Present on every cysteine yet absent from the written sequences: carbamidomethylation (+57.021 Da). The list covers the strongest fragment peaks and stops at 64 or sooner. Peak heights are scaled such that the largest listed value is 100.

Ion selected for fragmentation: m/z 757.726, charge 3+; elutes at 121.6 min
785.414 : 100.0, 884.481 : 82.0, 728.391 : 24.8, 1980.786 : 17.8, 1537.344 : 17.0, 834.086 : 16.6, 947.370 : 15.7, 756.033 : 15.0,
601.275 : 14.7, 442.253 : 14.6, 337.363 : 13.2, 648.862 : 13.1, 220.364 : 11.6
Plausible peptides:
- AGCQAIVDTGTSLIVGPVEEVR - low, 60%
Peak labels:
785.414 : 100.0 y7, 884.481 : 82.0 y8, 728.391 : 24.8 y6, 1980.786 : 17.8 ?, 1537.344 : 17.0 ?, 834.086 : 16.6 ?, 947.370 : 15.7 ?, 756.033 : 15.0 ?,
601.275 : 14.7 b6, 442.253 : 14.6 ?, 337.363 : 13.2 ?, 648.862 : 13.1 ?, 220.364 : 11.6 ?

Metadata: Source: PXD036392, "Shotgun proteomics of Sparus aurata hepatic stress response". The sample was prepared from Sparus aurata. Recorded for this sample: material: liver; trial: net handling; time: 45 days. The sample was digested using trypsin. Acquired on Q Exactive.